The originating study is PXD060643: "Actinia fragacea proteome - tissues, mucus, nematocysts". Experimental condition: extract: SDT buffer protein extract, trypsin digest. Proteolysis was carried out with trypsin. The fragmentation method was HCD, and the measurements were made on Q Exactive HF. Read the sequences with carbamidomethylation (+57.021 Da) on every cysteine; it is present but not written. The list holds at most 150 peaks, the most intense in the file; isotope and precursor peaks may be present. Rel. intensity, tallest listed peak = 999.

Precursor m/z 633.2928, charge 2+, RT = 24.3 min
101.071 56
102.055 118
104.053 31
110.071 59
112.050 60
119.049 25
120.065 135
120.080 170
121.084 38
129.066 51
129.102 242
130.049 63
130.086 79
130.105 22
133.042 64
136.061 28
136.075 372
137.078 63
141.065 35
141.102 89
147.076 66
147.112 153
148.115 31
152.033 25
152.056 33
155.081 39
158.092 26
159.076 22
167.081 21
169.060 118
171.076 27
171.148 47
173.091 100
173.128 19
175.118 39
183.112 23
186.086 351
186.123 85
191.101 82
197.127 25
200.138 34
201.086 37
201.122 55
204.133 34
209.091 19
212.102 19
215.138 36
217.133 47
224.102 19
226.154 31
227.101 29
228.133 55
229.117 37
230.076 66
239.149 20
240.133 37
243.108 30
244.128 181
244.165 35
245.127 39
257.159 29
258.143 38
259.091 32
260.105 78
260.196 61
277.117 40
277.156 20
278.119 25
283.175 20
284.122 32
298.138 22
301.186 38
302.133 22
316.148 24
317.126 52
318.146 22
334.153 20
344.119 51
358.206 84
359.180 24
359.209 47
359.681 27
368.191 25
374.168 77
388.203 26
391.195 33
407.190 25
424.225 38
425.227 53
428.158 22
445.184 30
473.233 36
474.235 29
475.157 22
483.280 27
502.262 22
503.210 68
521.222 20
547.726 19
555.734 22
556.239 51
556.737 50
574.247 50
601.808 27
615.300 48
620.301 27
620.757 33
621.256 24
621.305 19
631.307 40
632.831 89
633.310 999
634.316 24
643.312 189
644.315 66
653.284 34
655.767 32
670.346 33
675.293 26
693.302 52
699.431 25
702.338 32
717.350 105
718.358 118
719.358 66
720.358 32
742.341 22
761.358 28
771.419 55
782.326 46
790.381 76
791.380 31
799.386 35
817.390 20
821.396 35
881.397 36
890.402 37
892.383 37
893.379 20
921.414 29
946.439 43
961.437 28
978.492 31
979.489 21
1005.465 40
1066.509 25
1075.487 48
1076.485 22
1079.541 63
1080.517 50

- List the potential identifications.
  {"GQMQKPFEEAT": "99%"}

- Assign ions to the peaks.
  [(120.065, "y1 +T"), (191.101, "y2 +A"), (693.302, "y6"), (821.396, "y7 +K"), (186.086, "b2 +GQ"), (317.126, "b3 +M"), (445.184, "b4 +Q"), (817.390, "b7 +KPF"), (946.439, "b8 +E"), (1075.487, "b9 +E"), (102.055, "y1-H2O"), (173.091, "y2-H2O"), (302.133, "y3-H2O"), (675.293, "y6-H2O"), (169.060, "b2-NH3"), (428.158, "b4-NH3"), (799.386, "b7-H2O"), (158.092, "a2"), (374.168, "internal PFE"), (502.262, "internal KPFE"), (503.210, "internal PFEE"), (574.247, "internal PFEEA"), (101.071, "Imm-Q"), (104.053, "Imm-M"), (120.080, "Imm-F"), (121.084, "Imm-F M+1"), (1076.485, "b9 M+1")]

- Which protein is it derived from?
  Peptidyl-prolyl cis-trans isomerase (LOC116304952, A0A6P8IUJ7, Actinia tenebrosa), residues 115 to 125.

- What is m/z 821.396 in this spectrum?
  Ion: y7. m/z: 821.396. Corresponds to the last 7 residues (KPFEEAT), charge 1+.

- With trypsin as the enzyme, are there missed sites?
  None were missed.

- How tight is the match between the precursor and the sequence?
  Calc. m/z 633.2952, error -3.7 ppm.